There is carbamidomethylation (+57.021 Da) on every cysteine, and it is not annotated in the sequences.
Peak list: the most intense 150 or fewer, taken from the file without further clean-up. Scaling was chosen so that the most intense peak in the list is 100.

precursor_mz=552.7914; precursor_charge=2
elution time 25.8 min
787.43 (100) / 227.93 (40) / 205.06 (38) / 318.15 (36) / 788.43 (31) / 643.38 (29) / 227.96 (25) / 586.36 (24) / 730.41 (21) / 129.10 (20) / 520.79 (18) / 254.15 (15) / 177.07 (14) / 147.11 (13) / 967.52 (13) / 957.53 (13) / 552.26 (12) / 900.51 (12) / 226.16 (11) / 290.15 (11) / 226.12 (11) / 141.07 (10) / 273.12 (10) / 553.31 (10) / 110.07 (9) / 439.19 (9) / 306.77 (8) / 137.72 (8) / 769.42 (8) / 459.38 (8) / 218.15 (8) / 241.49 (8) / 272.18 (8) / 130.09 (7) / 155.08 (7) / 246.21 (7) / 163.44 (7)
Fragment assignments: 787.43 [y9], 205.06 [b2], 318.15 [b3], 788.43 [y9 isotope], 643.38 [y7], 586.36 [y6], 730.41 [y8], 129.10 [y1-H2O], 520.79 [precursor-CH4SO²⁺], 254.15 [b3-CH4SO], 177.07 [a2], 147.11 [y1], 957.53 [y11], 900.51 [y10], 290.15 [a3], 141.07 [b2-CH4SO], 769.42 [y9-H2O], 218.15 [y2], 130.09 [y1-NH3], 155.08 [internal GP]
Match: M[Oxidation]GLGSGPGTLAK
Chance of being right: 0.99
Modified residues: oxidation on M1; Formula: C46H81N13O16S; Calculated monoisotopic mass: 1103.5645 Da; Precursor mass error: +3.4 ppm; Cleavages seen: 8 of 11; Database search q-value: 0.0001; Residues the ladder does not order: P7-L10

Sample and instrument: Organisms in this study: Mus musculus and Heterocephalus glaber. Experimental condition: extract: in-gel tryptic digest. Digestion: trypsin. The instrument in this experiment was Orbitrap Exploris 480; ions were fragmented by HCD.